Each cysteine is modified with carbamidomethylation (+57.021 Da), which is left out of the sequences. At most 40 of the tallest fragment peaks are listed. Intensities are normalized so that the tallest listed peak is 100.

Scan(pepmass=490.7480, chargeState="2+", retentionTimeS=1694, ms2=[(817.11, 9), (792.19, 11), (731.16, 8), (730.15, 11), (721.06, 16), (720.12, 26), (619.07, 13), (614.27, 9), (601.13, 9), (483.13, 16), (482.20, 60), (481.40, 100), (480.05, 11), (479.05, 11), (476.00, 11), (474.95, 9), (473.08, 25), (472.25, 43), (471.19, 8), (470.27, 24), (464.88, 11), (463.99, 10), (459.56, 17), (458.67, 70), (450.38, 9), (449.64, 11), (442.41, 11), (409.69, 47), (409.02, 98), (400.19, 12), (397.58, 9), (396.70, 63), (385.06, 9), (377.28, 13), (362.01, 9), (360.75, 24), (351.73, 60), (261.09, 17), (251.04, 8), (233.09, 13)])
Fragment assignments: 385.06 y3 +PLR; 472.25 y4 +S; 619.07 y5 +M(ox); 720.12 y6 +T; 360.75 y6++; 817.11 y7 +P; 409.02 y7++; 261.09 b2 +YP; 362.01 b3 +T; 233.09 a2; 481.40 parent-H2O++
Sequence: YPTM(ox)SPLR, 99%
Modifications: oxidation on M4 | Molecular formula: C43H69N11O13S | Bond coverage: 5 of 7 | Observed mass: 979.481 Da

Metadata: Untargeted LC-MS runs of samples labelled Opuntia (prickly pear cactus), in two groups coded E and EndoR that were acquired on different occasions. Digestion enzyme: trypsin. Fragmentation = CID. Low-resolution MS/MS; allow 0.5 m/z on fragment masses.